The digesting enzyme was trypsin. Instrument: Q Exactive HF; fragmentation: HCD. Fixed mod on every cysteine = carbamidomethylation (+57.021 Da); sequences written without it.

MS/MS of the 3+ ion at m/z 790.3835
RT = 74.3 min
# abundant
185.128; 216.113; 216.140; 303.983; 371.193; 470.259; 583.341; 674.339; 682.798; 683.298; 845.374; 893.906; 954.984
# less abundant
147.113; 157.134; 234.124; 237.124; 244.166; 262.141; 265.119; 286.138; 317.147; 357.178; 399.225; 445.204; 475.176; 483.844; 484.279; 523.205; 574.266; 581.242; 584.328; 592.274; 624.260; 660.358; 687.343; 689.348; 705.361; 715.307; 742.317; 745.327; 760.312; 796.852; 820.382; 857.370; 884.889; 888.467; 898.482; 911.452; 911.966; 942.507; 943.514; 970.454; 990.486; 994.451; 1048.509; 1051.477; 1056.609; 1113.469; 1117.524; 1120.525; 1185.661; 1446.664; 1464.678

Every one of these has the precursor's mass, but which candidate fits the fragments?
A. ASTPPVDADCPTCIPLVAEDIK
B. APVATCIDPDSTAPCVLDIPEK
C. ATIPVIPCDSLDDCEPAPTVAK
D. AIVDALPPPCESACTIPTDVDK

(D)
Matched b and y ions by option: 2 for A, 2 for B, 1 for C and 12 for D.

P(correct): 99%
Peak identities:
147.11 y1
262.14 y2
674.34 y6
888.47 y8
1048.51 y9
796.85 y14++
845.37 y15++
893.91 y16++
185.13 b2
399.23 b4
470.26 b5
583.34 b6
884.89 y16-H2O++
157.13 a2
286.14 int VDA
581.24 int PPPCE